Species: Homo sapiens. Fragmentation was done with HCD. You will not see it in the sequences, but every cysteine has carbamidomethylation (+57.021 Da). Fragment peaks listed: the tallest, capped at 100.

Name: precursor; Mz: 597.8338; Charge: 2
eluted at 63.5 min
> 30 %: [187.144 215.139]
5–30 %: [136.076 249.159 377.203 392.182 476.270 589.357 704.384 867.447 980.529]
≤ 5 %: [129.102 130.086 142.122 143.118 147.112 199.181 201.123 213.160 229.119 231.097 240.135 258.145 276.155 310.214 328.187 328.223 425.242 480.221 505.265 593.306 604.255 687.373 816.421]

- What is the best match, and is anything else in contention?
  TLLYDLVTEK (prob. 0.99)

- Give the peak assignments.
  {"a2": 187.144, "b2": 215.139, "y8": 980.529, "y7": 867.447, "y3": 377.203, "y6": 704.384, "internal-LYD": 392.182, "y5": 589.357, "imm(Y)": 136.076, "y4": 476.270, "y1": 147.112, "b3": 328.223, "y2-H2O": 258.145, "internal-LLYD": 505.265, "internal-VT": 201.123, "y1-NH3": 130.086, "internal-DLV": 328.187, "internal-LV": 213.160, "y2": 276.155, "y1-H2O": 129.102, "internal-DL": 229.119, "b3-H2O": 310.214, "internal-TE": 231.097}

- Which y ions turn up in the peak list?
  y1, y2, y3, y4, y5, y6, y7 and y8.

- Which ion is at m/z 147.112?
  At m/z 147.112 the ion is y1, which denotes the last residue (K), charge 1+.

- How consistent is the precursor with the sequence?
  We calculate m/z 597.8345, so the error is -1.1 ppm.